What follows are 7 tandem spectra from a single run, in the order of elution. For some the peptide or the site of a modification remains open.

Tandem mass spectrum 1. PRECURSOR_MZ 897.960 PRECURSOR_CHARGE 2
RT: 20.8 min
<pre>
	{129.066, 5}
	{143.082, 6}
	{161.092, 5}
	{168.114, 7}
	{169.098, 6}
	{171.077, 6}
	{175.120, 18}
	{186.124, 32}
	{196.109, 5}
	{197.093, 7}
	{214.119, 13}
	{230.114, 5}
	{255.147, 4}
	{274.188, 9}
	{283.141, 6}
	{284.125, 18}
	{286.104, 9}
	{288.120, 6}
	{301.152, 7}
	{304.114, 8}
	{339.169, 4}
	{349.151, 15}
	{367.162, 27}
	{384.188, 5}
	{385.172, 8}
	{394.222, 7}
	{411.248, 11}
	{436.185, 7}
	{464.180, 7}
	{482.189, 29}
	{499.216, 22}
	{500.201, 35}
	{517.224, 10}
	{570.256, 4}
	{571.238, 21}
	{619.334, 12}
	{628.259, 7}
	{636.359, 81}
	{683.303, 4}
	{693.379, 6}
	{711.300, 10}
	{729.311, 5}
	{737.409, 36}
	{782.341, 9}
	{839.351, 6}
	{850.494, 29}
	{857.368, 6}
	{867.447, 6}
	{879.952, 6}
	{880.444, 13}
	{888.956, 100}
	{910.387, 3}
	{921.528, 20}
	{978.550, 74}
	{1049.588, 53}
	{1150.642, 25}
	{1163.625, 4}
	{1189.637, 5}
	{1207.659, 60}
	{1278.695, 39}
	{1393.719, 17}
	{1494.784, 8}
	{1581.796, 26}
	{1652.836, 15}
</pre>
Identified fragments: -
Candidate: unassigned

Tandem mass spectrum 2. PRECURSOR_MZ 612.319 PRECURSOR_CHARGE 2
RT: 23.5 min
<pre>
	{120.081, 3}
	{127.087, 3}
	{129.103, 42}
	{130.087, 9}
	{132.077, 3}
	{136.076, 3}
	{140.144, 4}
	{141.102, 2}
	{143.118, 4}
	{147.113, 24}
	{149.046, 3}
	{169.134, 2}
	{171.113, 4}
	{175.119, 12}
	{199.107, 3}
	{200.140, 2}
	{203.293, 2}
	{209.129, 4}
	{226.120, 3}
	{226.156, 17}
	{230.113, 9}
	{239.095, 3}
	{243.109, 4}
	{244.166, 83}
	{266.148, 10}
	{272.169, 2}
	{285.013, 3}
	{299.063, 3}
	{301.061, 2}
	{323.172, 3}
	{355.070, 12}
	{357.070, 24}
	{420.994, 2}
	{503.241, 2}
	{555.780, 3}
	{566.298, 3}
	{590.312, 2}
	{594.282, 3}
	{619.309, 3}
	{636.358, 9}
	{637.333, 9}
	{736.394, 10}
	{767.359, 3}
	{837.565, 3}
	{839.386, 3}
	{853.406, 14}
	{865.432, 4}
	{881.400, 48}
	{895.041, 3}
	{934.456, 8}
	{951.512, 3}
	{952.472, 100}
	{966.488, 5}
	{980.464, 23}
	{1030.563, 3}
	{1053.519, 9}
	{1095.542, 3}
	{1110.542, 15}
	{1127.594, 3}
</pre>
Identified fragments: -
Candidate: none found

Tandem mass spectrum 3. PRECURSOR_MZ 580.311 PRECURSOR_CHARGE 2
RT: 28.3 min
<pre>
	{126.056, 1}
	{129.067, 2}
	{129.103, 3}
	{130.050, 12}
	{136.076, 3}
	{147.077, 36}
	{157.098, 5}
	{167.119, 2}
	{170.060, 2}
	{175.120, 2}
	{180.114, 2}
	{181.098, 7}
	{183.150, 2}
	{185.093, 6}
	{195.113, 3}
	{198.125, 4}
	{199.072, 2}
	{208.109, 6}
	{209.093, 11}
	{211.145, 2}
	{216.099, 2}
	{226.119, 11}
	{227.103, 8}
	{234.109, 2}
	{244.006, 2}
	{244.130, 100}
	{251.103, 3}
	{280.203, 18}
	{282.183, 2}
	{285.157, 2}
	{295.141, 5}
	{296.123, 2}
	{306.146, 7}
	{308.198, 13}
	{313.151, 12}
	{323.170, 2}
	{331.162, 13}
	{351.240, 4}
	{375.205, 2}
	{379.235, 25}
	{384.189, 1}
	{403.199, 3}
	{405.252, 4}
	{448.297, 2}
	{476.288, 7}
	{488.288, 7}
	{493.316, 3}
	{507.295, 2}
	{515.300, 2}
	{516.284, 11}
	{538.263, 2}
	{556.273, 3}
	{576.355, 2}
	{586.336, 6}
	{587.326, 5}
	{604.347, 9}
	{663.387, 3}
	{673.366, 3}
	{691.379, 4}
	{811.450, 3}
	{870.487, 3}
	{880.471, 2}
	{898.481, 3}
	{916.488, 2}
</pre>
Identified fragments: 129.07 (y1-H2O) | 130.05 (y1-NH3) | 147.08 (y1) | 157.10 (int(SP-CO)) | 167.12 (int(PP-CO)) | 183.15 (int(PL-CO)) | 185.09 (int(SP)) | 195.11 (int(PP)) | 198.13 (a2) | 208.11 (b2-H2O) | 209.09 (b2-NH3) | 211.15 (int(PL)) | 216.10 (int(QS)) | 226.12 (b2) | 227.10 (y2-NH3) | 244.13 (y2) | 282.18 (int(PLA)) | 306.15 (b3-NH3) | 308.20 (int(PPL)) | 313.15 (y3-H2O) | 323.17 (b3) | 331.16 (y3) | 379.24 (int(PPLA)) | 384.19 (int(APQS)) | 403.20 (b4-NH3) | 405.25 (int(PPPL)) | 476.29 (int(PPPLA)) | 507.30 (int(PLAPQ)) | 515.30 (b5-H2O) | 516.28 (b5-NH3) | 538.26 (y5-H2O) | 556.27 (y5) | 576.36 (a6) | 586.34 (b6-H2O) | 587.33 (b6-NH3) | 604.35 (b6) | 811.45 (b8-H2O) | 898.48 (b9-H2O) | 916.49 (b9)
Candidate: QPPPLAPQSPQ - 0.99

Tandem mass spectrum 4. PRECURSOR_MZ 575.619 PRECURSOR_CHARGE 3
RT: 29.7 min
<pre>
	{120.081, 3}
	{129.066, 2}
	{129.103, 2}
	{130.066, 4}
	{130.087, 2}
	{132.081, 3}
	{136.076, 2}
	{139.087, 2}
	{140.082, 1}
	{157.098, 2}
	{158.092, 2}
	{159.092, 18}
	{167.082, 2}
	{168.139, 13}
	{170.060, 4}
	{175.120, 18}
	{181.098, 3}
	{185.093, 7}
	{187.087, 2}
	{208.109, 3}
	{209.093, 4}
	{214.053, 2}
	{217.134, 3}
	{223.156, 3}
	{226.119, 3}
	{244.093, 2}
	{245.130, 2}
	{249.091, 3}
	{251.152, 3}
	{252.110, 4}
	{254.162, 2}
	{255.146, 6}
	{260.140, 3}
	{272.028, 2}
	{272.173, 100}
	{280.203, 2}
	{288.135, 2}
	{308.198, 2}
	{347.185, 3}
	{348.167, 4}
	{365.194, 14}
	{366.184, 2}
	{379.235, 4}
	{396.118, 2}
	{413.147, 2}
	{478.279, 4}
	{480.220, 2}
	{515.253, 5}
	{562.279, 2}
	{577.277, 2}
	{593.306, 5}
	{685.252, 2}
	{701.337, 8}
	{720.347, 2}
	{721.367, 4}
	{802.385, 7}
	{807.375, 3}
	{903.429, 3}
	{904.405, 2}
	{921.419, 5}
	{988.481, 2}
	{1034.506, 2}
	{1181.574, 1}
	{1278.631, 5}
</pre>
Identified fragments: 158.09 (y1-NH3) | 159.09 (Imm-W) | 175.12 (y1) | 223.16 (int(HI-CO)) | 244.09 (int(DQ)) | 251.15 (int(HI)) | 252.11 (int(NH)) | 254.16 (y2-H2O) | 255.15 (y2-NH3) | 260.14 (int(TW-CO)) | 272.17 (y2) | 288.14 (int(TW)) | 347.19 (b3-H2O) | 348.17 (b3-NH3) | 365.19 (b3) | 478.28 (b4) | 480.22 (int(NHID)) | 515.25 (y4) | 593.31 (b5) | 701.34 (y5) | 721.37 (b6) | 802.39 (y6) | 903.43 (y7)
Candidate: LNHIDQTTTWQDPR - 0.99

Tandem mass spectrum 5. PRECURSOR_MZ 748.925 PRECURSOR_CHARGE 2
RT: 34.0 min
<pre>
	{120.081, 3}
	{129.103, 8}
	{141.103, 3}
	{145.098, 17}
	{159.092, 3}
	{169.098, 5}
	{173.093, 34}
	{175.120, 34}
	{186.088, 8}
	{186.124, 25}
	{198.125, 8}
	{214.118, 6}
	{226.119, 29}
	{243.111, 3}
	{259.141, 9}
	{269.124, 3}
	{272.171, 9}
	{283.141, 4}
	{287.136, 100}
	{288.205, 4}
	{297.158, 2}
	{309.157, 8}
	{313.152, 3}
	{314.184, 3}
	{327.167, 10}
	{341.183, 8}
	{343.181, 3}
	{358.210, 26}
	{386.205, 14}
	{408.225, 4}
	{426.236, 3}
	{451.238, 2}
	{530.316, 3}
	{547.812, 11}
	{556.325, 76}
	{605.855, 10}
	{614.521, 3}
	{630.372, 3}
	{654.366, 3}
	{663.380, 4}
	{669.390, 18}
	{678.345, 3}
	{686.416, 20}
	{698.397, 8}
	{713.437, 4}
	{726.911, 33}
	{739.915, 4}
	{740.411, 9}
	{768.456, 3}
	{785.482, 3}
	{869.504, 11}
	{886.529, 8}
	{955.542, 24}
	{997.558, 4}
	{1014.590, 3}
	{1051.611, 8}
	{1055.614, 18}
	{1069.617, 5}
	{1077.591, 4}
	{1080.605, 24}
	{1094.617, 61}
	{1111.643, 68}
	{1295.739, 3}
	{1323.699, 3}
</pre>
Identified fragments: 145.10 (a2) | 173.09 (b2) | 175.12 (y1) | 186.09 (int(AN)) | 186.12 (int(NV-CO)) | 198.13 (int(PQ-CO)) | 214.12 (int(NV)) | 226.12 (int(PQ)) | 259.14 (a3) | 269.12 (b3-H2O) | 287.14 (b3) | 288.21 (y2) | 309.16 (int(PQT-H2O)) | 327.17 (int(PQT)) | 358.21 (a4) | 386.21 (b4) | 426.24 (int(VPQT)) | 547.81 (y9-NH3^2) | 556.33 (y9^2) | 605.86 (y10^2) | 654.37 (y11-NH3^2) | 669.39 (y5-NH3) | 686.42 (y5) | 698.40 (y12^2) | 739.92 (precursor-H2O^2) | 740.41 (precursor-NH3^2) | 768.46 (y6-NH3) | 785.48 (y6) | 869.50 (y7-NH3) | 886.53 (y7) | 997.56 (y8-NH3) | 1014.59 (y8) | 1094.62 (y9-NH3) | 1111.64 (y9)
Candidate: TANVPQTVPMR[Methyl]LR - 0.85 or anything else - 0.15

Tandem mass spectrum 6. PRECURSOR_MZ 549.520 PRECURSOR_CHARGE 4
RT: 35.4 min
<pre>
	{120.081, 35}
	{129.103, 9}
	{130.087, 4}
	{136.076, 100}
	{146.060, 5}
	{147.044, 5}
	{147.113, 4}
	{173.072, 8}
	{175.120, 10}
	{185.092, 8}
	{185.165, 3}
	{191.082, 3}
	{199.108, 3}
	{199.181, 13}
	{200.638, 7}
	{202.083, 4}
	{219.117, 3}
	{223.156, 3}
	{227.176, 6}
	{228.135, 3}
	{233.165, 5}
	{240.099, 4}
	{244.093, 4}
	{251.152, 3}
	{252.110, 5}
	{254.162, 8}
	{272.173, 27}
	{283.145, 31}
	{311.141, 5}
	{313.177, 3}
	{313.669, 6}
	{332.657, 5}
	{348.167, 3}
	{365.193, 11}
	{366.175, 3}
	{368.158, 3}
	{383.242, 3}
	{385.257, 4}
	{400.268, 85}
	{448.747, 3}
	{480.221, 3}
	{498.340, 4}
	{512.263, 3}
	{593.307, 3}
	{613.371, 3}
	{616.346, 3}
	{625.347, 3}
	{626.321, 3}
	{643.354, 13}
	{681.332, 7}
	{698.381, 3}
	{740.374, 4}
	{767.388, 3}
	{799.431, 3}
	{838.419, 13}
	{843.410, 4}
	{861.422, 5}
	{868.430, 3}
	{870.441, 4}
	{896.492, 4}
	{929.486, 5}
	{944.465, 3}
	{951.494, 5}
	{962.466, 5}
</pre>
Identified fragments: 120.08 (Imm-F) | 129.10 (y1-H2O) | 130.09 (y1-NH3) | 136.08 (Imm-Y) | 147.11 (y1) | 200.64 (y3^2) | 223.16 (int(HI-CO)) | 228.14 (int(LN)) | 244.09 (int(DQ)) | 251.15 (int(HI)) | 252.11 (int(NH)) | 254.16 (int(PR)) | 283.15 (a2) | 311.14 (b2) | 313.18 (y5-H2O^2) | 313.67 (y5-NH3^2) | 365.19 (int(LNH)) | 383.24 (y3-NH3) | 400.27 (y3) | 480.22 (int(NHID)) | 512.26 (int(FLNH)) | 625.35 (y5-H2O) | 643.35 (y5) | 843.41 (y6-H2O) | 861.42 (y6) | 944.47 (y7-H2O) | 962.47 (y7)
Candidate: YFLNHIDQTTTW[Dioxidation]QDPRK - 0.40 or anything else - 0.60

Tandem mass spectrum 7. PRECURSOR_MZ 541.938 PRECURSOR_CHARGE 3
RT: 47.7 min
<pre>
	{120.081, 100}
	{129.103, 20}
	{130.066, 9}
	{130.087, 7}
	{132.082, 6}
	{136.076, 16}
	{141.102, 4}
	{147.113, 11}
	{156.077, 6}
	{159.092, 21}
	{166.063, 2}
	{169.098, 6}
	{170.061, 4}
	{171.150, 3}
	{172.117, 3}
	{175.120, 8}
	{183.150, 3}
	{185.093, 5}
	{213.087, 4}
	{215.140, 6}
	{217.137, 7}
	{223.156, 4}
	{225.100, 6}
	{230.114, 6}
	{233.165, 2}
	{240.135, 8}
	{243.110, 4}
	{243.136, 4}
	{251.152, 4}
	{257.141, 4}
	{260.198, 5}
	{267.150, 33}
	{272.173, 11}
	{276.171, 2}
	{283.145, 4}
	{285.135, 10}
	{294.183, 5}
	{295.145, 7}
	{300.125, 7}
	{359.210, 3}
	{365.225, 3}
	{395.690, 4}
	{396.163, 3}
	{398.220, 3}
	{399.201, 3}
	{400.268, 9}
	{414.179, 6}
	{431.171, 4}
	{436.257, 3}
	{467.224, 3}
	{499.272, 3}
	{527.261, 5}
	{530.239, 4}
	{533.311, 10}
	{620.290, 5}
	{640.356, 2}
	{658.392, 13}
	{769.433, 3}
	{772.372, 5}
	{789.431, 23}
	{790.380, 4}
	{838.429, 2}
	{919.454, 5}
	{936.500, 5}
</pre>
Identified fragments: 120.08 (Imm-F) | 129.10 (y1-H2O) | 130.09 (y1-NH3) | 147.11 (y1) | 215.14 (a2) | 240.14 (int(PAA)) | 243.14 (b2) | 276.17 (y2-H2O) | 294.18 (y2) | 365.23 (y3) | 398.22 (int(FHI)) | 414.18 (int(EFH)) | 436.26 (y4) | 499.27 (a4) | 527.26 (b4) | 533.31 (y5) | 640.36 (b5) | 919.45 (y9-CH4SO)
Candidate: IEFHISTDM[Oxidation]PAAFK picked at isotope +1 - 0.95

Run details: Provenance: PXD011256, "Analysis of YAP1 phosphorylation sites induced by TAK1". The sample comes from Homo sapiens. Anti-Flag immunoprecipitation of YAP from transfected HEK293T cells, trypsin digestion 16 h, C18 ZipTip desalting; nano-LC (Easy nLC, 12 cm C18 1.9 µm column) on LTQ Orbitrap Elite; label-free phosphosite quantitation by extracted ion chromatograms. The sample: strain: HEK293T; material: cells; genotype: Flag-YAP with HA-TAK1 kinase-dead overexpression; extract: anti-Flag immunoprecipitate (YAP). Protease used: trypsin. The mass spectrometer used was LTQ Orbitrap Elite, with HCD as the fragmentation method.